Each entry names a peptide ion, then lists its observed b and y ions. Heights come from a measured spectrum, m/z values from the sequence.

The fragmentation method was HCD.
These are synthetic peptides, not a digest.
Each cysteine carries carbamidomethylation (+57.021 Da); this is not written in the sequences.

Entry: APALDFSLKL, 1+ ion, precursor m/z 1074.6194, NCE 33
mz = 169.097; height = 0.76; ion = b2
mz = 240.134; height = 0.79; ion = b3
mz = 260.197; height = 0.63; ion = y2
mz = 353.218; height = 0.38; ion = b4
mz = 373.281; height = 0.10; ion = y3
mz = 460.313; height = 0.28; ion = y4
mz = 468.245; height = 1.00; ion = b5
mz = 607.381; height = 0.57; ion = y5
mz = 615.314; height = 0.49; ion = b6
mz = 702.346; height = 0.44; ion = b7
mz = 722.408; height = 0.26; ion = y6
mz = 815.430; height = 0.29; ion = b8
mz = 835.492; height = 0.21; ion = y7
mz = 906.529; height = 0.07; ion = y8
mz = 943.525; height = 0.22; ion = b9
mz = 1003.582; height = 0.16; ion = y9

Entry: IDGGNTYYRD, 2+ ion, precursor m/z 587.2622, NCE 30
mz = 134.045; height = 0.04; ion = y1
mz = 229.118; height = 0.43; ion = b2
mz = 286.140; height = 0.07; ion = b3
mz = 290.146; height = 0.12; ion = y2
mz = 453.209; height = 0.23; ion = y3
mz = 616.273; height = 0.30; ion = y4
mz = 717.320; height = 0.26; ion = y5
mz = 831.363; height = 0.18; ion = y6
mz = 888.385; height = 0.11; ion = y7
mz = 945.406; height = 1.00; ion = y8
mz = 1060.433; height = 0.96; ion = y9

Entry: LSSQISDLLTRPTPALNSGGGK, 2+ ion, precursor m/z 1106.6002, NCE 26
mz = 147.113; height = 0.12; ion = y1
mz = 261.156; height = 0.30; ion = y3
mz = 318.177; height = 0.26; ion = y4
mz = 405.209; height = 0.53; ion = y5
mz = 416.214; height = 0.35; ion = b4
mz = 519.252; height = 0.51; ion = y6
mz = 529.298; height = 0.43; ion = b5
mz = 632.336; height = 0.35; ion = y7
mz = 731.357; height = 0.44; ion = b7
mz = 741.425; height = 0.65; ion = y15^2
mz = 800.426; height = 0.77; ion = y9
mz = 842.455; height = 0.30; ion = y17^2
mz = 998.527; height = 0.95; ion = y11
mz = 1006.542; height = 0.68; ion = y20^2
mz = 1050.058; height = 0.31; ion = y21^2
mz = 1154.628; height = 0.42; ion = y12
mz = 1214.674; height = 1.00; ion = b11
mz = 1255.675; height = 0.71; ion = y13
mz = 1368.759; height = 0.47; ion = y14
mz = 1412.774; height = 0.61; ion = b13
mz = 1481.844; height = 0.77; ion = y15
mz = 1580.864; height = 0.35; ion = b15
mz = 1683.902; height = 0.71; ion = y17
mz = 1693.948; height = 0.39; ion = b16

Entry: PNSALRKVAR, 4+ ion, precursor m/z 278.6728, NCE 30
mz = 175.119; height = 0.66; ion = y1
mz = 212.103; height = 0.25; ion = b2
mz = 246.156; height = 1.00; ion = y2
mz = 271.852; height = 0.06; ion = y7^3
mz = 299.135; height = 0.23; ion = b3
mz = 315.214; height = 0.28; ion = y5^2
mz = 345.224; height = 0.46; ion = y3
mz = 370.172; height = 0.04; ion = b4
mz = 371.756; height = 0.77; ion = y6^2
mz = 407.275; height = 0.61; ion = y7^2
mz = 450.791; height = 0.66; ion = y8^2
mz = 473.319; height = 0.30; ion = y4

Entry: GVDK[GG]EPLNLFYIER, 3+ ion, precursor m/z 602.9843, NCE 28
mz = 157.097; height = 0.22; ion = b2
mz = 175.119; height = 0.10; ion = y1
mz = 272.124; height = 0.05; ion = b3
mz = 290.658; height = 0.03; ion = y4^2
mz = 304.162; height = 0.10; ion = y2
mz = 364.192; height = 0.04; ion = y5^2
mz = 370.682; height = 0.02; ion = b6^2
mz = 417.246; height = 0.34; ion = y3
mz = 420.734; height = 0.03; ion = y6^2
mz = 427.224; height = 0.02; ion = b7^2
mz = 477.756; height = 0.02; ion = y7^2
mz = 484.246; height = 0.05; ion = b8^2
mz = 514.262; height = 0.06; ion = b4
mz = 540.788; height = 0.05; ion = b9^2
mz = 580.309; height = 1.00; ion = y4
mz = 582.824; height = 0.04; ion = y9^2
mz = 643.305; height = 0.19; ion = b5
mz = 727.377; height = 0.85; ion = y5
mz = 740.357; height = 0.04; ion = b6
mz = 768.414; height = 0.03; ion = y11^2
mz = 825.928; height = 0.02; ion = y12^2
mz = 840.461; height = 0.23; ion = y6
mz = 853.441; height = 0.11; ion = b7
mz = 954.504; height = 0.24; ion = y7
mz = 967.484; height = 0.16; ion = b8
mz = 1067.588; height = 0.02; ion = y8
mz = 1080.568; height = 0.08; ion = b9
mz = 1164.641; height = 0.13; ion = y9
mz = 1293.684; height = 0.03; ion = y10

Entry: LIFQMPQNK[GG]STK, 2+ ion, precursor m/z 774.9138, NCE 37
mz = 147.113; height = 0.07; ion = y1
mz = 227.175; height = 0.36; ion = b2
mz = 335.193; height = 0.06; ion = y3
mz = 374.244; height = 0.09; ion = b3
mz = 458.746; height = 0.08; ion = y7^2
mz = 502.302; height = 0.03; ion = b4
mz = 577.330; height = 0.17; ion = y4
mz = 691.373; height = 0.19; ion = y5
mz = 819.432; height = 0.08; ion = y6
mz = 916.485; height = 1.00; ion = y7
mz = 1047.525; height = 0.25; ion = y8
mz = 1322.652; height = 0.07; ion = y10

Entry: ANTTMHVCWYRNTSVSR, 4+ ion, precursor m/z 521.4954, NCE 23
mz = 186.087; height = 0.15; ion = b2
mz = 287.135; height = 0.02; ion = b3
mz = 361.219; height = 0.01; ion = y3
mz = 476.566; height = 0.01; ion = y11^3
mz = 491.757; height = 0.03; ion = y8^2
mz = 565.933; height = 0.25; ion = y13^3
mz = 584.797; height = 0.06; ion = y9^2
mz = 599.615; height = 0.30; ion = y14^3
mz = 633.298; height = 1.00; ion = y15^3
mz = 664.812; height = 0.09; ion = y10^2
mz = 671.312; height = 0.27; ion = y16^3
mz = 714.346; height = 0.06; ion = y11^2
mz = 782.875; height = 0.05; ion = y12^2
mz = 848.396; height = 0.02; ion = y13^2
mz = 898.920; height = 0.01; ion = y14^2

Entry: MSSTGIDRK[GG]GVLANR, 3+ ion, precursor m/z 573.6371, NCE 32
mz = 175.119; height = 0.06; ion = y1
mz = 219.080; height = 0.10; ion = b2
mz = 289.162; height = 0.01; ion = y2
mz = 306.112; height = 0.01; ion = b3
mz = 360.199; height = 0.04; ion = y3
mz = 473.283; height = 0.08; ion = y4
mz = 514.310; height = 0.16; ion = y8^2
mz = 571.823; height = 0.13; ion = y9^2
mz = 628.365; height = 0.13; ion = y10^2
mz = 629.373; height = 0.06; ion = y6
mz = 656.876; height = 0.52; ion = y11^2
mz = 707.400; height = 0.34; ion = y12^2
mz = 750.916; height = 0.83; ion = y13^2
mz = 794.432; height = 1.00; ion = y14^2
mz = 871.511; height = 0.02; ion = y7

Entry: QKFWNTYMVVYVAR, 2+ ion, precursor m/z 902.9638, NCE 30
mz = 175.119; height = 0.21; ion = y1
mz = 246.156; height = 0.07; ion = y2
mz = 257.161; height = 0.14; ion = b2
mz = 345.224; height = 0.07; ion = y3
mz = 404.229; height = 0.56; ion = b3
mz = 508.288; height = 0.29; ion = y4
mz = 590.309; height = 0.05; ion = b4
mz = 607.356; height = 0.25; ion = y5
mz = 706.425; height = 0.30; ion = y6
mz = 837.465; height = 0.47; ion = y7
mz = 838.935; height = 0.19; ion = y13^2
mz = 1000.528; height = 0.71; ion = y8
mz = 1101.576; height = 0.72; ion = y9
mz = 1198.571; height = 0.07; ion = b9
mz = 1215.619; height = 0.99; ion = y10
mz = 1401.698; height = 1.00; ion = y11
mz = 1548.767; height = 0.94; ion = y12

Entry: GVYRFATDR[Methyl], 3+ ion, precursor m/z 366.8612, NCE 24
mz = 157.097; height = 0.03; ion = b2
mz = 189.135; height = 0.05; ion = y1
mz = 390.212; height = 0.03; ion = y6^2
mz = 405.209; height = 0.04; ion = y3
mz = 471.743; height = 1.00; ion = y7^2
mz = 476.246; height = 0.02; ion = y4
mz = 623.315; height = 0.03; ion = y5

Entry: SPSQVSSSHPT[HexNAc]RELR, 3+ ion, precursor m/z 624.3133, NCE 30
mz = 175.119; height = 0.01; ion = y1
mz = 185.092; height = 0.24; ion = b2
mz = 272.124; height = 0.06; ion = b3
mz = 288.203; height = 0.12; ion = y2
mz = 400.183; height = 0.12; ion = b4
mz = 487.767; height = 0.07; ion = y6^2
mz = 499.251; height = 0.06; ion = b5
mz = 556.296; height = 0.02; ion = y7^2
mz = 599.812; height = 0.03; ion = y8^2
mz = 643.328; height = 0.19; ion = y9^2
mz = 686.844; height = 1.00; ion = y10^2
mz = 736.379; height = 0.82; ion = y11^2
mz = 800.408; height = 0.41; ion = y12^2
mz = 843.924; height = 1.00; ion = y13^2
mz = 848.910; height = 0.04; ion = b14^2
mz = 892.450; height = 0.03; ion = y14^2

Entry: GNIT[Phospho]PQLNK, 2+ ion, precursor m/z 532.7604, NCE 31
mz = 147.113; height = 0.40; ion = y1
mz = 172.072; height = 0.51; ion = b2
mz = 261.156; height = 0.19; ion = y2
mz = 285.156; height = 0.05; ion = b3
mz = 374.240; height = 0.20; ion = y3
mz = 447.228; height = 0.06; ion = y7^2
mz = 502.298; height = 0.08; ion = y4
mz = 599.351; height = 1.00; ion = y5
mz = 780.365; height = 0.10; ion = y6
mz = 893.449; height = 0.07; ion = y7